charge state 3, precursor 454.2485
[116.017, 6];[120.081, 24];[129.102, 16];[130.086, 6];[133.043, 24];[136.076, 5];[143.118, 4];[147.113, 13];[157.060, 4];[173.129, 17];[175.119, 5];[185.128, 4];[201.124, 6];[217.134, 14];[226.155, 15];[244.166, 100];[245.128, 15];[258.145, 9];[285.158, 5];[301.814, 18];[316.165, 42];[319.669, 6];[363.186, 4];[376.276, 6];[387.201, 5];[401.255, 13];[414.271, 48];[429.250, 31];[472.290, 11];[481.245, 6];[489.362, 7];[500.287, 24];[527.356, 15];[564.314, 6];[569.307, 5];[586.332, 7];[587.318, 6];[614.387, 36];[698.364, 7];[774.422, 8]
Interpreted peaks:
ion	m/z
y1	147.113
y2	244.166
y4	414.271
y5	527.356
y6	614.387
y7	774.422
b2	245.128
b3	316.165
b4	429.250
b5	500.287
b6	587.318
y1-H2O	129.102
y1-NH3	130.086
y2-H2O	226.155
b6-H2O	569.307
a2	217.134
a4	401.255
a5	472.290
internal SI-CO	173.129
internal AL	185.128
internal SI	201.124
internal SIG	258.145
imm. F	120.081
imm. C(cam)	133.043
Possible sequences:
#1 PFALASC[+57.0215]SIGLPK | almost certain
Mods: carbamidomethylation on C7
Formula: C62H101N15O17S
Monoisotopic mass: 1359.7221 Da
Precursor error: +1.2 ppm
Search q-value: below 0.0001
Source protein: Xylose isomerase-like TIM barrel domain-containing protein (SMACR_01517, A0A8S8ZCJ0)
Species: Sordaria macrospora
Observed mass: 1359.724 Da
Order not fixed by the main ion series: P1-F2, G10-L11

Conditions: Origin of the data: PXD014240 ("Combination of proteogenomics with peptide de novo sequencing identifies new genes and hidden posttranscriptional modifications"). Sample origin: Sordaria macrospora. Sample conditions: strain: R19027 (wild type); genotype: wild type; genome: PRJNA391581; material: mycelium; time: 7 days; medium: BMM liquid medium; method: trypsin digestion, pH 8. Cleavage enzyme: trypsin.